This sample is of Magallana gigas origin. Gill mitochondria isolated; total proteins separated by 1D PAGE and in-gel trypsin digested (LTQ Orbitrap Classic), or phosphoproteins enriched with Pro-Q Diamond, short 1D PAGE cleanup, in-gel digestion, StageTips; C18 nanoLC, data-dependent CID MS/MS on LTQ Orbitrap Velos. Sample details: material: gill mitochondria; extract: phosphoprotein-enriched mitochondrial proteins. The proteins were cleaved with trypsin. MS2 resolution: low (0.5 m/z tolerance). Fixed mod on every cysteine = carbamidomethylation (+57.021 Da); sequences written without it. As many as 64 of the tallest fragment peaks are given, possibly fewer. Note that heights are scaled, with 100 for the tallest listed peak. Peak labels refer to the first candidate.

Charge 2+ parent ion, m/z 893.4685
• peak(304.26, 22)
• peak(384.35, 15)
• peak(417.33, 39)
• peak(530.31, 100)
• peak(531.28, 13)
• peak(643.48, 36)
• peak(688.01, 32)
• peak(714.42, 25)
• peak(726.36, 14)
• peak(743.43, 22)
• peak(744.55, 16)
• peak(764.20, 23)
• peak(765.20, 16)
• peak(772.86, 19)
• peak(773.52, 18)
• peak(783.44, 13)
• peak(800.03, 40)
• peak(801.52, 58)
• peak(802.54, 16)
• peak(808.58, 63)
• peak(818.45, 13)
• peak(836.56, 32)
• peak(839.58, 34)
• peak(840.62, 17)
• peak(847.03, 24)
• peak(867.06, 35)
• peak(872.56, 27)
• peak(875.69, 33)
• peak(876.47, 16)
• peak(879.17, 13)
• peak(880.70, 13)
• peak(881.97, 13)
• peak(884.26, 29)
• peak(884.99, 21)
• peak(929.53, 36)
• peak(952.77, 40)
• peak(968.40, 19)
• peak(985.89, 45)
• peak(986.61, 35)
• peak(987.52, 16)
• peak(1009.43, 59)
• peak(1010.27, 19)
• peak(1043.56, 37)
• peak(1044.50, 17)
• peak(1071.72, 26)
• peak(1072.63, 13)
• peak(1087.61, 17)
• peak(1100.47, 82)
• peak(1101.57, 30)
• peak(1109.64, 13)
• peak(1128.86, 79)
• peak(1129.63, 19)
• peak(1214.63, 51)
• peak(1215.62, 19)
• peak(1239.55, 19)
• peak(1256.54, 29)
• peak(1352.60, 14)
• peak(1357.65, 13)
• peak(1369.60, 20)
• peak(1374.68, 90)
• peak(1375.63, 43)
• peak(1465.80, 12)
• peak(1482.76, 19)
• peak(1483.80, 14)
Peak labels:
304.26 → y2
384.35 → a5
417.33 → y3
530.31 → y4
531.28 → y4 M+1
643.48 → y5
688.01 → y14++
714.42 → y6
726.36 → b8-NH3
743.43 → b8
772.86 → y16++
783.44 → y7-H2O or b9-NH3
801.52 → y7
802.54 → y7 M+1
808.58 → y17++
872.56 → y8
884.26 → p-H2O++
929.53 → y9
968.40 → b12-NH3 or y10-H2O
986.61 → y10
987.52 → y10 M+1
1043.56 → y11
1044.50 → y11 M+1
1100.47 → y12
1101.57 → y12 M+1
1214.63 → y13
1215.62 → y13 M+1
1239.55 → b15-NH3
1256.54 → b15
1352.60 → b16-NH3
1357.65 → y14-NH3
1369.60 → b16
1374.68 → y14
1375.63 → y14 M+1
1465.80 → b17-NH3
1482.76 → b17
1483.80 → b17 M+1
Candidates, best first:
1) GLAGICNGGGGASAILIER 99%
Mods: only the fixed ones
Chemical formula: C74H128N24O25S
Intensity explained: 62%
Backbone bonds with an ion: 15 of 18
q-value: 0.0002
Stretches of unproven order: G1-L2, G4-I5, E18-R19